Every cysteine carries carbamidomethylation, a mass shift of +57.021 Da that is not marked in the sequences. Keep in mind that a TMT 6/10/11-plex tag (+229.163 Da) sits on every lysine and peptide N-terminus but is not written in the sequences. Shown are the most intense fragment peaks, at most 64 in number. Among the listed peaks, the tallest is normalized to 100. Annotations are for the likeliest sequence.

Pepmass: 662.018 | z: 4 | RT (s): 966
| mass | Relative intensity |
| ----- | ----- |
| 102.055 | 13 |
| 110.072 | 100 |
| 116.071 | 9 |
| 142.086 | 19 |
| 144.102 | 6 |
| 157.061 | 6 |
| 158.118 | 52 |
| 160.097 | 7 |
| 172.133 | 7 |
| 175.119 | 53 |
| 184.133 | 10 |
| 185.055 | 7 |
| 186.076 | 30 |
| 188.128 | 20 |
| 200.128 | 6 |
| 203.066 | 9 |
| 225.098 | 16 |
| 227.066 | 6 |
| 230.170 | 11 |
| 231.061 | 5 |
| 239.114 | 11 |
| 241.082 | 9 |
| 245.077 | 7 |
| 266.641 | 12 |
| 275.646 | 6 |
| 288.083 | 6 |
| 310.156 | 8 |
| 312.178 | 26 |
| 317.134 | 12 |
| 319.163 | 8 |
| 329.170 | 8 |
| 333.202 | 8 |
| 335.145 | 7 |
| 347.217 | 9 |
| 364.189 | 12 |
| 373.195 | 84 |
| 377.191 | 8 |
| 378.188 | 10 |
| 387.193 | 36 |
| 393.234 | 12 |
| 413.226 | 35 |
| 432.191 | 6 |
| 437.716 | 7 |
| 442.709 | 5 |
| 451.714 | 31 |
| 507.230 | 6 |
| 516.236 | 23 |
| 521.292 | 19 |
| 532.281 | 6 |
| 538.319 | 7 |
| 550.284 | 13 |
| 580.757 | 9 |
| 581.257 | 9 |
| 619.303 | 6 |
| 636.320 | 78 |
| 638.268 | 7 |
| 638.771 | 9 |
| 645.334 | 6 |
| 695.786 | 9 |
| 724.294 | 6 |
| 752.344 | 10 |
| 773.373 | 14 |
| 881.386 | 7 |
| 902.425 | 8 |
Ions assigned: 175.119 y1 +R | 312.178 y2 +H | 413.226 y3 +T | 550.284 y4 +H | 275.646 y4(2+) | 319.163 y5(2+) +S | 752.344 y6 +D | 881.386 y7 +E | 393.234 b1 +Y | 521.292 b2 +Q | 636.320 b3 +D | 773.373 b4 +H | 387.193 b4(2+) | 902.425 b5 +E | 451.714 b5(2+) | 516.236 b6(2+) +E | 580.757 b7(2+) +E | 638.268 b8(2+) +D | 695.786 b9(2+) +D | 724.294 b10(2+) +G | 266.641 y4-H2O(2+) | 310.156 y5-H2O(2+) | 432.191 y7-H2O(2+) | 378.188 b4-H2O(2+) | 442.709 b5-H2O(2+) | 507.230 b6-H2O(2+) | 185.055 internal DS-H2O | 203.066 internal DS | 225.098 internal SH | 227.066 internal ED-H2O | 231.061 internal DD | 239.114 internal HT | 245.077 internal ED | 288.083 internal DDG | 102.055 imm. E | 110.072 imm. H | 230.170 cleaved tag | 581.257 b7(2+) isotope | 638.771 b8(2+) isotope
Shortlist: {"YQDHEEEDDGDSDEDSHTHR": "very strong"}
Mods: only the fixed ones; Elemental formula: C102[13C]4H150N31[15N]O48; Calculated monoisotopic mass: 2644.0385 Da; Share of listed intensity explained: 65%; Bonds covered: 17 of 19; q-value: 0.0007; Protein match: Histidine rich calcium binding protein (Hrc, G5E8J6); Protein positions: 238-257; Species: Mus musculus; Stretches of unproven order: D11-D13

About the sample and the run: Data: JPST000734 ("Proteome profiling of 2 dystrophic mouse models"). Origin (species): Mus musculus. Conditions of this sample: strain: C57BL/6 background; material: tibialis anterior muscle; health: mixed: healthy and Duchenne muscular dystrophy models; time: 16 weeks of age; multiplexed genotypes: wild type, mdx, mdx52 (3 mice each); fraction: IEF fraction 20. Digest: trypsin. Spectra were recorded on Q Exactive using HCD fragmentation.